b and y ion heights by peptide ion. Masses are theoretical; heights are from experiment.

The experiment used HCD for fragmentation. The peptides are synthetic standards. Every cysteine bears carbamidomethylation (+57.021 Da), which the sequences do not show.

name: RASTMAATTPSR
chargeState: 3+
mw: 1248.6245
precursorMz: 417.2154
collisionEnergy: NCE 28
peak_mz: [175.12, 180.11, 262.15, 359.20, 416.23, 417.71, 460.25, 547.27, 547.27, 561.30, 618.30, 632.34, 689.34, 703.37]
I: [54, 19, 19, 100, 86, 67, 68, 86, 86, 75, 100, 52, 50, 18]
assignment: ["y1", "y3^2", "y2", "y3", "b4", "y8^2", "y4", "b5", "y11^2", "y5", "b6", "y6", "b7", "y7"]

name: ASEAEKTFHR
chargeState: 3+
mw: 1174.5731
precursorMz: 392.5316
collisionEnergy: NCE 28
peak_mz: [159.08, 175.12, 288.12, 312.18, 344.70, 409.22, 444.74, 459.25, 509.26, 552.78, 560.29, 688.39, 817.43]
I: [19, 24, 10, 11, 11, 17, 56, 20, 44, 100, 54, 19, 11]
assignment: ["b2", "y1", "b3", "y2", "y5^2", "y6^2", "y7^2", "y3", "y8^2", "y9^2", "y4", "y5", "y6"]

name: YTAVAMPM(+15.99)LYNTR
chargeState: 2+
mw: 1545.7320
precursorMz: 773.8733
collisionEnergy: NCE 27
peak_mz: [175.12, 265.12, 336.16, 390.21, 435.22, 455.73, 506.26, 521.25, 637.30, 692.34, 910.45, 1041.49, 1112.52, 1211.59, 1282.63]
I: [4, 11, 16, 3, 11, 18, 11, 2, 4, 4, 100, 38, 66, 12, 15]
assignment: ["y1", "b2", "b3", "y3", "b4", "y7^2", "b5", "y8^2", "b6", "y12^2", "y7", "y8", "y9", "y10", "y11"]

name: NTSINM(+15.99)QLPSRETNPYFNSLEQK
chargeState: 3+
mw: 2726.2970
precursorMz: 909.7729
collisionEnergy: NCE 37
peak_mz: [147.11, 216.10, 275.17, 303.13, 404.21, 517.30, 604.33, 718.37, 865.44, 905.44, 1028.50, 1125.56, 1387.66, 1809.88]
I: [25, 100, 34, 20, 19, 14, 21, 27, 39, 59, 13, 51, 13, 12]
assignment: ["y1", "b2", "y2", "b3", "y3", "y4", "y5", "y6", "y7", "y15^2", "y8", "y9", "b12", "y15"]

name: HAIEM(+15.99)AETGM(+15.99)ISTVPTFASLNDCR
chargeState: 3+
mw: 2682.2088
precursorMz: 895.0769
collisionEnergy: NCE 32
peak_mz: [175.12, 209.10, 226.12, 335.15, 335.15, 450.20, 478.71, 552.23, 564.22, 590.77, 608.77, 640.31, 669.30, 677.30, 764.34, 798.35, 835.37, 899.39, 956.41, 982.44, 1083.49, 1103.45, 1180.54, 1181.52, 1216.53, 1279.61, 1467.69]
I: [8, 6, 4, 23, 23, 3, 8, 25, 7, 8, 5, 3, 7, 3, 11, 12, 16, 8, 15, 10, 8, 33, 100, 52, 7, 8, 7]
assignment: ["y1", "b2", "b4^2", "y2", "b6^2", "b8^2", "b9^2", "b10^2", "y4", "y10^2", "b11^2", "y11^2", "b6", "y5", "y6", "b7", "y7", "b8", "b9", "y8", "y9", "b10", "y10", "y21^2", "b11", "y11", "y13"]